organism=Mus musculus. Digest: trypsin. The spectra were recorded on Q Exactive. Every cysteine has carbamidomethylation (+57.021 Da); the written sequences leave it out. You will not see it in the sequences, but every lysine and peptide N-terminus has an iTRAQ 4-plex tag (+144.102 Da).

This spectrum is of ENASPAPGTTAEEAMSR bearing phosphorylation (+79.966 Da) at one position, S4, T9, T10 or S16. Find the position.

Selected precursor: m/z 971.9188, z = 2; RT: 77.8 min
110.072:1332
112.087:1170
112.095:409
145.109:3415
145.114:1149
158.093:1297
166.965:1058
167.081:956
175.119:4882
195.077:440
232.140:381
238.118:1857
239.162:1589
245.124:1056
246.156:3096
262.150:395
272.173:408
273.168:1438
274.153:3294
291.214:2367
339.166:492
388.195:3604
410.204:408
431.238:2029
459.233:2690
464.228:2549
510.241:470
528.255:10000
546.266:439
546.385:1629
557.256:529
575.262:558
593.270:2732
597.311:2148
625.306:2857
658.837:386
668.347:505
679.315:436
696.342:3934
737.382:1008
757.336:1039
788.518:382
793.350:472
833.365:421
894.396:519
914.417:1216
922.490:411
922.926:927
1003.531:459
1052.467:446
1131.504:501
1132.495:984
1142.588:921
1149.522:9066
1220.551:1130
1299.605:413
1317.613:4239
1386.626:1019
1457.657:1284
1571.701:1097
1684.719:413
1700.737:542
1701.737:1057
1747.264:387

S4 is the site: ENAS(ph)PAPGTTAEEAMSR. It is S4, and not T9, that fits y11+ at 1149.522, y12+ at 1220.551 and y13+ at 1317.613. When tested against y11+ at 1149.522, y12+ at 1220.551 and y13+ at 1317.613, the placement at S4 holds and the placement at T10 does not. The assignment to S4 agrees with y5+ at 593.270, y11+ at 1149.522 and y13+ at 1317.613, while the assignment to S16 does not.

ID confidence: 99%
Fragment annotation:
112.09  imm(R-NH3)
145.11  whole tag
158.09  y1-NH3+
175.12  y1+
245.12  y2-NH3+
246.16  a1+
262.15  y2+
274.15  b1+
388.20  b2+
431.24  a3+
459.23  b3+
464.23  y4+
528.26  b4-H3PO4+
557.26  internal PGTTAE
575.26  y11++
593.27  y5+
625.31  b5-H3PO4+
696.34  b6-H3PO4+
793.35  y7+
894.40  y8+
922.93  prec-H3PO4++
1052.47  y10+
1131.50  y11-H2O+
1149.52  y11+
1220.55  y12+
1299.61  y13-H2O+
1317.61  y13+
1386.63  y14-H3PO4+
1457.66  y15-H3PO4+
1571.70  y16-H3PO4+